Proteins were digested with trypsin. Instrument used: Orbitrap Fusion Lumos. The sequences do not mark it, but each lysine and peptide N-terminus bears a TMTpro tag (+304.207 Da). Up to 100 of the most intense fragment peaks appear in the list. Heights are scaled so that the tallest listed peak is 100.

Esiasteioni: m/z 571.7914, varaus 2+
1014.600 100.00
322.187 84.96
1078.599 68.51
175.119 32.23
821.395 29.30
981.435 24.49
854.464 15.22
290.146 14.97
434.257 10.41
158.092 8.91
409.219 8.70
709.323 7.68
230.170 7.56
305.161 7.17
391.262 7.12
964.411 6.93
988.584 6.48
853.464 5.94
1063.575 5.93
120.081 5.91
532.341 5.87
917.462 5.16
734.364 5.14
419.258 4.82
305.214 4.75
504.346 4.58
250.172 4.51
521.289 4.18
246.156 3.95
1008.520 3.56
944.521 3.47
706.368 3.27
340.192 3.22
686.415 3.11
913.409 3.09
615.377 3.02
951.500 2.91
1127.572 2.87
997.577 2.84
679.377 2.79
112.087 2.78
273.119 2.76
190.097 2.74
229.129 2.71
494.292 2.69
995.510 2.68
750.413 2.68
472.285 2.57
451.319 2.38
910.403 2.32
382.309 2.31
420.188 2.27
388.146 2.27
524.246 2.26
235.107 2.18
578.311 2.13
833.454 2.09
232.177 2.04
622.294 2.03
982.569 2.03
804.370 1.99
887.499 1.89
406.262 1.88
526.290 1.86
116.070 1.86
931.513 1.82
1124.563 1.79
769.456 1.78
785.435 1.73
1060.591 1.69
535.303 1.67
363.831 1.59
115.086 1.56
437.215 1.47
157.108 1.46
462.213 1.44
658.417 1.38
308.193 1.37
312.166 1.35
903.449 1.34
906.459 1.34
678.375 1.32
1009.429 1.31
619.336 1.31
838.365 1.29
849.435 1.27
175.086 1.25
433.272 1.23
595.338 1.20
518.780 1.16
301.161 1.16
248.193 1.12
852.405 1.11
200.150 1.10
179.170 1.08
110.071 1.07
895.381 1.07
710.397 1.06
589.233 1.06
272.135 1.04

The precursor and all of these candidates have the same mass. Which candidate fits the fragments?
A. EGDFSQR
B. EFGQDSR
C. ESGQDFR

The answer is ESGQDFR, option C. Ion matches (b and y): 3 for A, 3 for B and 10 for C.

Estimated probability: 98%
Fragment annotation:
175.12 y1
322.19 y2
437.22 y3
622.29 y5
709.32 y6
434.26 b1
521.29 b2
578.31 b3
706.37 b4
821.40 b5
157.11 y1-H2O
158.09 y1-NH3
305.16 y2-NH3
420.19 y3-NH3
804.37 b5-NH3
406.26 a1
678.38 a4
273.12 internal SGQ
388.15 internal SGQD
112.09 R-NH3 immonium
120.08 F immonium
305.21 tag ion